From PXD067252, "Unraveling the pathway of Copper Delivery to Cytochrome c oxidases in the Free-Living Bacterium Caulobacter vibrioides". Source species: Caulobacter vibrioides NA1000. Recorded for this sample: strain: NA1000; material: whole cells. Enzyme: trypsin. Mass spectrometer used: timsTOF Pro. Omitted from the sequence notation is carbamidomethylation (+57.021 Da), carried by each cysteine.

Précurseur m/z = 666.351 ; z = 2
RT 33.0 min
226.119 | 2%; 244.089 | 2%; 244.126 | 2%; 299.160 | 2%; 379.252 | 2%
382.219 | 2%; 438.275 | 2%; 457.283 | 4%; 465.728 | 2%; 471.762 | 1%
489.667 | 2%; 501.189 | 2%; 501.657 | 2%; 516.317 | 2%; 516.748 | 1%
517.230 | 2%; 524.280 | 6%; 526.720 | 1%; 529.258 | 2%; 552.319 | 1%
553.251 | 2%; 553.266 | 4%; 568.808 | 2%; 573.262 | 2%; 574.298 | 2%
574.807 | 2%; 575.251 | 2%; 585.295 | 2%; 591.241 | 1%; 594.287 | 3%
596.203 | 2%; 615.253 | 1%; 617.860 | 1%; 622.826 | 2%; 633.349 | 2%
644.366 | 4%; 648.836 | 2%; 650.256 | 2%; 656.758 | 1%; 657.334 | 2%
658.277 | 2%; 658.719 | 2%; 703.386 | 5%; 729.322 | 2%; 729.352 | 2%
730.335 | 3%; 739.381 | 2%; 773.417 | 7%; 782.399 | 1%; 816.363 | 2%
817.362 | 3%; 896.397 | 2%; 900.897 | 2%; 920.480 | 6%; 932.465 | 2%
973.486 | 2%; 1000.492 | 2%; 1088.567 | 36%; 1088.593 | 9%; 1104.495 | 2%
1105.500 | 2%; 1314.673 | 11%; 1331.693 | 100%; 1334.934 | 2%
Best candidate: KDPAFEELGGLR [very strong]
Chemical formula: C59H94N16O19
Monoisotopic mass: 1330.6881 Da
Share of listed intensity explained: 58%
Cleavages seen: 6 of 11
Protein match: Replicative DNA helicase (CCNA_01737, A0A0H3C7A8)
Protein positions: 90-101
Protein's organism: Caulobacter vibrioides
Observed mass: 1330.687 Da
Stretches of unproven order: K1-D2, P3-A4, G9-R12
Labelled peaks: 644.37 y6 | 773.42 y7 | 920.48 y8 | 1088.57 y10 | 244.13 b2 | 817.36 b7 | 465.73 b8(2+) | 973.49 y9-H2O | 226.12 b2-H2O | 657.33 precursor-H2O(2+) | 1331.69 precursor